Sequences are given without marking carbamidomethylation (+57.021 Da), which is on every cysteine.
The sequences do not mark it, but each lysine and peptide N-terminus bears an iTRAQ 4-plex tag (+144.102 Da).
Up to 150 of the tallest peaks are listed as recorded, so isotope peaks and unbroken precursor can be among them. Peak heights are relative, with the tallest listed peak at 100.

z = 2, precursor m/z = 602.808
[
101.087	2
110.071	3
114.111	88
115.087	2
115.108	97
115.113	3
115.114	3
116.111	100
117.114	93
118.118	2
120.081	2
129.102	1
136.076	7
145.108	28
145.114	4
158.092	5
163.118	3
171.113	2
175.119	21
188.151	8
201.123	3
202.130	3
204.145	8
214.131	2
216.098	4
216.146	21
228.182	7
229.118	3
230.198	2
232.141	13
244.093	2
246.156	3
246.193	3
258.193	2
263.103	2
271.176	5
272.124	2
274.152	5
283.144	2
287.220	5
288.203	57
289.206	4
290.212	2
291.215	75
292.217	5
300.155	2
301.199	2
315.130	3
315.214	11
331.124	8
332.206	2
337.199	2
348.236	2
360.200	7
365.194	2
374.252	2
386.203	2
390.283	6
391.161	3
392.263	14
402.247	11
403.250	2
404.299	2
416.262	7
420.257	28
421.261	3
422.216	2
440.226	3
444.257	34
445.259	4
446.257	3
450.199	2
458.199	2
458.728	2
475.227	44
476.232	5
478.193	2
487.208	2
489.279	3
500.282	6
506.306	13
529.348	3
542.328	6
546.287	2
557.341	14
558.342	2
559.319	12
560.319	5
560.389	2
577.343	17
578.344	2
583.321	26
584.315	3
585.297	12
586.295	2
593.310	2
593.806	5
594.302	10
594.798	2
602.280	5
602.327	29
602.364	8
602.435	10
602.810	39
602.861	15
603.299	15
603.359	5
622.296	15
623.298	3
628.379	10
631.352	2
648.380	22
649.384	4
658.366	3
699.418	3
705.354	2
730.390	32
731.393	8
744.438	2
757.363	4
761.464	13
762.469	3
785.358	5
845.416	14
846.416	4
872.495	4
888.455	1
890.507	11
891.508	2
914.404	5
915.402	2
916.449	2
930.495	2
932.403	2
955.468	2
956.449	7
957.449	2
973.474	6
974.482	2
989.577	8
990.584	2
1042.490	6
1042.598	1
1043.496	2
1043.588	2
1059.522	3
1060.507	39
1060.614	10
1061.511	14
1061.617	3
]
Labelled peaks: y1 (291.215), y2 (420.257), y3 (583.321), y4 (730.390), y5 (845.416), y6 (973.474), b1 (232.141), b2 (360.200), b3 (475.227), b4 (622.296), b5 (785.358), b6 (914.404), y2-H2O (402.247), y6-H2O (955.468), y6-NH3 (956.449), b3-NH3 (458.199), a1 (204.145), a2 (332.206), a4 (594.302), a5 (757.363), parent-H2O++ (593.806), parent++ (602.810), internal QDF (391.161), imm F (120.081), imm Y (136.076), cleaved tag (145.108), tag reporter (114.111), tag reporter (115.108), tag reporter (115.113), tag reporter (115.114), tag reporter (116.111), tag reporter (117.114), tag reporter M+1 (118.118), y1 M+1 (292.217), y2-H2O M+1 (403.250), y2 M+1 (421.261), b3 M+1 (476.232), b4 M+1 (623.298), y4 M+1 (731.393), y5 M+1 (846.416), b6 M+1 (915.402), y6-NH3 M+1 (957.449), y6 M+1 (974.482)
Interpretation: SQDFYEK (prob. 99%)
PTMs: only the fixed ones
Elemental formula: C49[13C]6H81N11[15N]2O17
Calculated monoisotopic mass: 1203.6015 Da
Explained intensity: 54%
Protein: NADH dehydrogenase [ubiquinone] 1 alpha subcomplex assembly factor 2 (Ndufaf2, Q59J78)

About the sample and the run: The sample under study is from Mus musculus. Sample conditions: material: sperm; itraq mix: Cmtm4 knockout and wild type. Protein digestion was performed with trypsin. MS used: Q Exactive.